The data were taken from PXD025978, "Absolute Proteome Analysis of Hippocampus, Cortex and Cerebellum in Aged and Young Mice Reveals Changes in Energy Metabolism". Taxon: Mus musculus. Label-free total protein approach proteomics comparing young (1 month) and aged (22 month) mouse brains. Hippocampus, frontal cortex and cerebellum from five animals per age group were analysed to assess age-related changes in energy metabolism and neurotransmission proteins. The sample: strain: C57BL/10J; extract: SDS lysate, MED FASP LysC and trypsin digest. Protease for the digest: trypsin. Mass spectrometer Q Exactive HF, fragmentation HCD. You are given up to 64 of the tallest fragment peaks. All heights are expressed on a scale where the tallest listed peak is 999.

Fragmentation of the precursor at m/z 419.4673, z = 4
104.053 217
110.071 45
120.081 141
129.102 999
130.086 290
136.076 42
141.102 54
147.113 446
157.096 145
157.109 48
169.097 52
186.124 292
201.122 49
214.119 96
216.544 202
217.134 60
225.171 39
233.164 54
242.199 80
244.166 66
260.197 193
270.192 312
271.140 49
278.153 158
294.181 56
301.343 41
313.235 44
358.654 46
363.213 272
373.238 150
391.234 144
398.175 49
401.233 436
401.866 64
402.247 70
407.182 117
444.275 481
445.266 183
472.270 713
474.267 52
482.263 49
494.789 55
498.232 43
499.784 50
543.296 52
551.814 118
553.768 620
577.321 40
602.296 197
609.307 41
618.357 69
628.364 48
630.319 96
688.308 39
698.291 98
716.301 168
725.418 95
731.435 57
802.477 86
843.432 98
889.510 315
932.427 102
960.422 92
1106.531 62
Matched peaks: y1 at 147.11, y2 at 294.18, y3 at 391.23, y5 at 609.31, y9 at 1106.53, y9 2+ at 553.77, y10 2+ at 602.30, y10 3+ at 401.87, b2 at 270.19, b3 at 401.23, b3 2+ at 201.12, b4 at 472.27, y1-H2O at 129.10, y1-NH3 at 130.09, a2 at 242.20, a3 at 373.24, a4 at 444.28, int AP-CO at 141.10, int AP at 169.10, int PERD at 498.23, int PERDMS at 716.30, immonium M at 104.05, immonium F at 120.08
Hits:
* RIMAPPERDMSPFK - 0.99
Mass error: +1.1 ppm
Explained intensity: 60%
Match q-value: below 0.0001
Source protein: Capping protein inhibiting regulator of actin like (Cracdl, E9Q3M9)
Species: Mus musculus
Measured neutral mass: 1673.840 Da
Residues the ladder does not order: R1-I2, P6-D9, M10-S11
Probably co-isolated: GVNVSALSRDIK (3+, m/z 420.24): b2 at 157.10, y2 at 260.20, b3 at 271.14, y5 at 618.36, y7 at 802.48, y8 at 889.51